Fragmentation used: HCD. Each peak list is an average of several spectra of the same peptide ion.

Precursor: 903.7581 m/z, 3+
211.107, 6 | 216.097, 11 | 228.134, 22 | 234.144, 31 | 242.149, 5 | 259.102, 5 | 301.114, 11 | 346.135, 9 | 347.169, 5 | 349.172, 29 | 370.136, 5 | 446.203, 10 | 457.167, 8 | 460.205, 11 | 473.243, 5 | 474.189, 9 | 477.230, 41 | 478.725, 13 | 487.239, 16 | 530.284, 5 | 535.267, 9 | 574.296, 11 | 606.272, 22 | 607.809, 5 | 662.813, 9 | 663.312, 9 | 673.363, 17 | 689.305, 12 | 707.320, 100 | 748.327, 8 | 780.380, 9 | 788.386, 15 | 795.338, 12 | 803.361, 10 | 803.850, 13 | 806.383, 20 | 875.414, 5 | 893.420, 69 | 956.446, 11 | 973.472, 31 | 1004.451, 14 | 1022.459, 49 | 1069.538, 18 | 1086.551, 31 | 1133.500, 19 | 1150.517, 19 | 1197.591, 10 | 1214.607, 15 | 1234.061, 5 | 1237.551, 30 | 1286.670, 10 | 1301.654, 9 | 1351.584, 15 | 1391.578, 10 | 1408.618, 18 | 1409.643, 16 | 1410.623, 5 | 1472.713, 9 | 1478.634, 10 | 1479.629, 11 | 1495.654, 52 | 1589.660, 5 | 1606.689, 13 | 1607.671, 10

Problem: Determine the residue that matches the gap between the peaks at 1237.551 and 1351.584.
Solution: Taking the difference yields 114.033, in agreement with asparagine (N), residue mass 114.043.

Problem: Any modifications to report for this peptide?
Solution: Yes. Modification(s): oxidation on W3 and oxidation on K4.

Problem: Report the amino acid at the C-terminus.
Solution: K (lysine).

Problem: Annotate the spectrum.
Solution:
234.144: y2 +SK
349.172: y3 +D
477.230: y4 +Q
606.272: y5 +E
707.320: y6 +T
806.383: y7 +V
893.420: y8 +S
1022.459: y9 +E
1150.517: y10 +Q
1237.551: y11 +S
1351.584: y12 +N
1408.618: y13 +G
1495.654: y14 +S
748.327: y14^2
228.134: b2 +VQ
574.296: b4 +W[Oxidation]K[Oxidation]
673.363: b5 +V
788.386: b6 +D
973.472: b8 +NA
487.239: b8^2
1086.551: b9 +L
1214.607: b10 +Q
607.809: b10^2
1301.654: b11 +S
1472.713: b13 +GN
780.380: b14^2 +S
460.205: y4-17
689.305: y6-18
875.414: y8-18
1004.451: y9-18
1133.500: y10-17
1391.578: y13-17
1478.634: y14-17
1606.689: y15-17
803.361: y15-18^2
803.850: y15-17^2
211.107: b2-17
956.446: b8-17
478.725: b8-17^2
1069.538: b9-17
535.267: b9-17^2
1197.591: b10-17
216.097: internal-QS
242.149: internal-LQ
259.102: internal-SGN
301.114: internal-DNA
346.135: internal-SGNS
347.169: internal-W[Oxidation]K[Oxidation]
474.189: internal-TEQD
1409.643: y13 iso1
1410.623: y13 iso2
1479.629: y14-17 iso1
1607.671: y15-17 iso1

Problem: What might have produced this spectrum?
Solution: VQW[Oxidation]K[Oxidation]VDNALQSGNSQESVTEQDSK, probability 99%

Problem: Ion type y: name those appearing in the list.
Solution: y2, y3, y4, y5, y6, y7, y8, y9, y10, y11, y12, y13 and y14.

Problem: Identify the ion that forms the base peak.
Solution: At m/z 707.320: y6, corresponding to the last 6 residues (TEQDSK), charge 1+.